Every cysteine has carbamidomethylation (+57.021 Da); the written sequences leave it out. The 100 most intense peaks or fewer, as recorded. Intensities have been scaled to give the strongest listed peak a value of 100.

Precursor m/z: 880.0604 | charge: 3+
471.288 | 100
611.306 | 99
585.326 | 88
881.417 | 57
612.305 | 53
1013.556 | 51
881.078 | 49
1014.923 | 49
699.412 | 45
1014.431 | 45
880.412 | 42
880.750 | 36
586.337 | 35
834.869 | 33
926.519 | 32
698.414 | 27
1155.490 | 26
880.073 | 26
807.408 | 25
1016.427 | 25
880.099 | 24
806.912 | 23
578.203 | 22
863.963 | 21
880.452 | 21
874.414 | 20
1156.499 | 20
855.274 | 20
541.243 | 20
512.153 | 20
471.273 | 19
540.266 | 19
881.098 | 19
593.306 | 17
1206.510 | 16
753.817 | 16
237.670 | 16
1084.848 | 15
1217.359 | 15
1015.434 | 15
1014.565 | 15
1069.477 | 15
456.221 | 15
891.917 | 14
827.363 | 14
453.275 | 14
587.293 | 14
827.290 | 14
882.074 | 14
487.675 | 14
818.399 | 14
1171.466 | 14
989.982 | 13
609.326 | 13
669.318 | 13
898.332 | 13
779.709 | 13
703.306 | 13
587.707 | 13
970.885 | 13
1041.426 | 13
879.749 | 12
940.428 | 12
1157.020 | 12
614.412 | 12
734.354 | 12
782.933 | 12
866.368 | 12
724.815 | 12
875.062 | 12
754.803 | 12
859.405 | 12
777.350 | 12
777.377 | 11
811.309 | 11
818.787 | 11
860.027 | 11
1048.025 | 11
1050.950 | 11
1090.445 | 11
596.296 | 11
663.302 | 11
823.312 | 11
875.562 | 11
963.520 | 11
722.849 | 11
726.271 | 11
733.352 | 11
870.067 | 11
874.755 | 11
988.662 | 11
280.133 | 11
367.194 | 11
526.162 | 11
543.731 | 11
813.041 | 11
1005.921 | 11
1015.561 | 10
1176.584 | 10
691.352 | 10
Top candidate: NLTPNAPN(deam)MCGMYCSDLLNPNLK - 80% or NLTPNAPNMCGMYCSDLLNPNLK at M+1 - 5%
The 1 Da shift has two readings: isotope or deamidation.
Neutral mass: 2637.159 Da
Interpreted peaks, assuming the first:
471.29,y_4
611.31,b_6
585.33,y_5
612.31,b_6 13C
1013.56,y_9
1014.43,y_17++
926.52,y_8
698.41,y_6
1155.49,y_20++
540.27,b_5
593.31,b_6-H2O
1014.57,y_9 13C
453.28,y_4-H2O
587.29,y_10++
1171.47,b_11
1041.43,y_18-NH3++
734.35,y_12++
1005.92,y_17-NH3++
1015.56,y_9 13C2

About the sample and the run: The sample: organism: Macaca fascicularis; material: sperm. The proteins had been digested by trypsin. The instrument used was timsTOF Pro.